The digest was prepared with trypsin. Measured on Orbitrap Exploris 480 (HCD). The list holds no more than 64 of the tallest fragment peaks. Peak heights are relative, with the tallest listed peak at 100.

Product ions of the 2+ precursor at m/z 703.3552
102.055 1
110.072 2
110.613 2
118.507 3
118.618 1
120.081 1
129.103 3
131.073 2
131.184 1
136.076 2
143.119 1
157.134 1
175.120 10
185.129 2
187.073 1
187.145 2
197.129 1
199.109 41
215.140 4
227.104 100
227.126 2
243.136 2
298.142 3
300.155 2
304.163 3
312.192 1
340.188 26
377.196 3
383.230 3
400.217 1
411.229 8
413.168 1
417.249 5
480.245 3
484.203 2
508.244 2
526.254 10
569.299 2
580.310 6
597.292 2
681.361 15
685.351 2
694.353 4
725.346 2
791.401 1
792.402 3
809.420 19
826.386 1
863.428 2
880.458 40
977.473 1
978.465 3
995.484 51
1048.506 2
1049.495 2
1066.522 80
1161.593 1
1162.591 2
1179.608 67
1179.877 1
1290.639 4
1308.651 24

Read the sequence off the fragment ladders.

The precursor at m/z 703.3552 with charge 2+ has a neutral mass of 1404.696 Da.

y series, reading in from the C-terminus, initial value water plus a proton (19.018):
y1 175.120: +156.102 = R
y2 304.163: +129.043 = E
y3 417.249: +113.086 = L/I
y4 580.310: +163.061 = Y
y5 681.361: +101.051 = T
y6 809.420: +128.059 = Q
y7 880.458: +71.038 = A
y8 995.484: +115.026 = D
y9 1066.522: +71.038 = A
y10 1179.608: +113.086 = L/I
y11 1308.651: +129.043 = E
Subtract the last y ion from the whole peptide (MH+): 97.05 = P

b series | from N-terminus | start H+ (1.007):
b2 227.104: +226.097 = maybe E + P; order not shown
b3 340.188: +113.084 = L/I
b4 411.229: +71.041 = A
b5 526.254: +115.025 = D
b6 597.292: +71.038 = A
b7 725.346: +128.054 = Q

PEIADAQTYLER, calculated mass 1404.689 Da, is the peptide that was matched. The masses do not tell L from I, so that choice is not read from the ladders.

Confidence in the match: 99%
Matched peaks:
ion	m/z
b2	227.104
y9	1066.522
y10	1179.608
y8	995.484
a2	199.109
y7	880.458
b3	340.188
y11	1308.651
y6	809.420
y5	681.361
y1	175.120
b5	526.254
b4	411.229
y4	580.310
y3	417.249
p-H2O²⁺	694.353
EI-CO internal	215.140
y11-H2O	1290.639
y2	304.163
a4	383.230
y8-NH3	978.465
b5-H2O	508.244
y9-NH3	1049.495
b6	597.292
EI internal	243.136
IAD internal	300.155
y10-NH3	1162.591
a6	569.299
IA internal	185.129
Imm-Y	136.076
y9-H2O	1048.506
b7	725.346
y7-NH3	863.428
IA-CO internal	157.134
y10-H2O	1161.593
a3	312.192
y8-H2O	977.473
AD internal	187.073
Imm-E	102.055
y3-NH3	400.217